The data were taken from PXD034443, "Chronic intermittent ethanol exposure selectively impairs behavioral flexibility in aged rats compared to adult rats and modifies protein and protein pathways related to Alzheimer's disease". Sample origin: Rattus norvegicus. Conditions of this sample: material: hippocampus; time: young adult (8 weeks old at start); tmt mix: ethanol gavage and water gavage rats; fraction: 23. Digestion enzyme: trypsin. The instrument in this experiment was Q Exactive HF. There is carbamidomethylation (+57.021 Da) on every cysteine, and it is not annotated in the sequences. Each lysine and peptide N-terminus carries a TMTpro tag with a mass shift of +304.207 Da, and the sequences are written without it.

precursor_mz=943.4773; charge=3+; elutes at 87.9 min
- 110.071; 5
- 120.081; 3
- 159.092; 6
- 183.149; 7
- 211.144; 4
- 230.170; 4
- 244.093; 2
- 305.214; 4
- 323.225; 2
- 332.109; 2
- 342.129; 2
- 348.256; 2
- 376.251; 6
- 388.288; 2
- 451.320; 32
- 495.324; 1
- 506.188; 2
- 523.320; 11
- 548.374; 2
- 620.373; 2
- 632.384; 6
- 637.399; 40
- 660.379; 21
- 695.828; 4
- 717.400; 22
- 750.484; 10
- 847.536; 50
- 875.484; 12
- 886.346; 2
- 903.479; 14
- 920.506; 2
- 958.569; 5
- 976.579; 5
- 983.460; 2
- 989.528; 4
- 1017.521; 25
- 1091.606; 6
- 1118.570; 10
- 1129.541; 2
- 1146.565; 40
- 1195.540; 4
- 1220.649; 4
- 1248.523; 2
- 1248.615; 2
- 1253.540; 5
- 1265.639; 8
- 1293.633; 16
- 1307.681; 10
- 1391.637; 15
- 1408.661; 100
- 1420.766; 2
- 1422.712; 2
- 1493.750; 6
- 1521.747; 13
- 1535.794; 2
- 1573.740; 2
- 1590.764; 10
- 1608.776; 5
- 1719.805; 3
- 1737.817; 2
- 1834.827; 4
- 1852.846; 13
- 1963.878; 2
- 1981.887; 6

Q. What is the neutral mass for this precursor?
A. First m/z − 1.00728, then × 3: 2827.410 Da.

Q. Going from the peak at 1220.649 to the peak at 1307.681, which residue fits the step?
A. The two peaks differ by 87.032; this matches serine (S), residue mass 87.032.

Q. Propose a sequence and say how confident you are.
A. AFHGWNEFDISEDEPLWK (99%)

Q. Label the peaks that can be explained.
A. 110.07 -> immonium H, 120.08 -> immonium F, 159.09 -> immonium W, 183.15 -> int PL-CO, 211.14 -> int PL, 244.09 -> int NE, 305.21 -> whole tag, 332.11 -> int SED, 342.13 -> int DEP, 348.26 -> a1, 376.25 -> b1, 451.32 -> y1, 495.32 -> a2, 506.19 -> int NEFD, 523.32 -> b2, 620.37 -> y2-NH3, 632.38 -> a3, 637.40 -> y2, 660.38 -> b3, 695.83 -> b9-H2O²⁺, 717.40 -> b4, 750.48 -> y3, 847.54 -> y4, 875.48 -> a5, 903.48 -> b5, 958.57 -> y5-H2O, 976.58 -> y5, 989.53 -> a6, 1017.52 -> b6, 1091.61 -> y6, 1118.57 -> a7, 1129.54 -> b7-NH3, 1146.57 -> b7, 1220.65 -> y7, 1265.64 -> a8, 1293.63 -> b8, 1307.68 -> y8, 1391.64 -> b9-NH3, 1408.66 -> b9, 1420.77 -> y9, 1493.75 -> a10, 1521.75 -> b10, 1535.79 -> y10, 1590.76 -> b11-H2O, 1608.78 -> b11, 1719.81 -> b12-H2O, 1737.82 -> b12, 1834.83 -> b13-H2O, 1852.85 -> b13, 1963.88 -> b14-H2O, 1981.89 -> b14

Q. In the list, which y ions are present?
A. y1, y2, y3, y4, y5, y6, y7, y8, y9 and y10.

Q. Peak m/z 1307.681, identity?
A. The peak at m/z 1307.681 is the ion y8, which here means the last 8 residues (SEDEPLWK), charge 1+.

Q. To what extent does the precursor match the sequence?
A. The deviation from the calculated m/z of 943.4774 is -0.1 ppm.